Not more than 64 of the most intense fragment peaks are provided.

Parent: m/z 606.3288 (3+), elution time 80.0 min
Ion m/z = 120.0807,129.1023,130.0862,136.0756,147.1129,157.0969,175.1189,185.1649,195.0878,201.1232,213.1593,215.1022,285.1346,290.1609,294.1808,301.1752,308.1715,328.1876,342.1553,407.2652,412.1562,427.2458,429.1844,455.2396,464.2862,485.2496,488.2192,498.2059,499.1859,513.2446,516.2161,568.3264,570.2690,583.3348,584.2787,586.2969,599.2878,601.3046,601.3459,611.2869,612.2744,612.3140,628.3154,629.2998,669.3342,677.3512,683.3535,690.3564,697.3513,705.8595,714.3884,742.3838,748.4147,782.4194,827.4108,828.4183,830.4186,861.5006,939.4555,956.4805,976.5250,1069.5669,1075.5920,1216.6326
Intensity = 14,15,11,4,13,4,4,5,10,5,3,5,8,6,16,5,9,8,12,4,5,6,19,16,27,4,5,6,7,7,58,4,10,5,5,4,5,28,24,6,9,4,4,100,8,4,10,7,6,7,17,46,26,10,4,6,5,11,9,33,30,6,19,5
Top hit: [Carbamyl]-RNDSIIVDIFHGLFK
Confidence: 99%
Competing matches: none
Precursor error: +0.8 ppm
Cleavages seen: 12 of 14
Source protein: Ubiquitin carboxyl-terminal hydrolase 15 (USP15, Q9Y4E8)
Protein positions: 429-443
Observed mass: 1815.965 Da
Order not shown by the fragments: R1-D3
Assignments: 147.1129 -> y1 +K, 294.1808 -> y2 +F, 407.2652 -> y3 +L, 464.2862 -> y4 +G, 601.3459 -> y5 +H, 301.1752 -> y5++, 748.4147 -> y6 +F, 861.5006 -> y7 +I, 976.5250 -> y8 +D, 1075.5920 -> y9 +V, 429.1844 -> b3 +[Carbamyl]-RND, 516.2161 -> b4 +S, 629.2998 -> b5 +I, 742.3838 -> b6 +I, 956.4805 -> b8 +VD, 1069.5669 -> b9 +I, 1216.6326 -> b10 +F, 677.3512 -> b11++ +H, 705.8595 -> b12++ +G, 129.1023 -> y1-H2O, 130.0862 -> y1-NH3, 412.1562 -> b3-NH3, 498.2059 -> b4-H2O, 499.1859 -> b4-NH3, 611.2869 -> b5-H2O, 612.2744 -> b5-NH3, 939.4555 -> b8-NH3, 697.3513 -> b12-NH3++, 488.2192 -> a4, 601.3046 -> a5, 714.3884 -> a6, 185.1649 -> IV-CO internal, 195.0878 -> HG internal, 201.1232 -> SI internal, 213.1593 -> IV internal, 215.1022 -> VD internal, 285.1346 -> FH internal, 308.1715 -> HGL internal, 328.1876 -> IVD internal, 342.1553 -> FHG internal, 455.2396 -> IFHG internal, 513.2446 -> DIFH internal, 120.0807 -> F immonium

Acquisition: Sample: Homo sapiens. Conditions of this sample: clinical group: histologically normal; time: adult; material: CD4+ T cells; extract: basic reversed-phase peptide fractionation; method: basic reversed-phase fractionation, LTQ Orbitrap Elite; fraction: 03. Proteins were subjected to digestion with trypsin. Acquired with HCD fragmentation.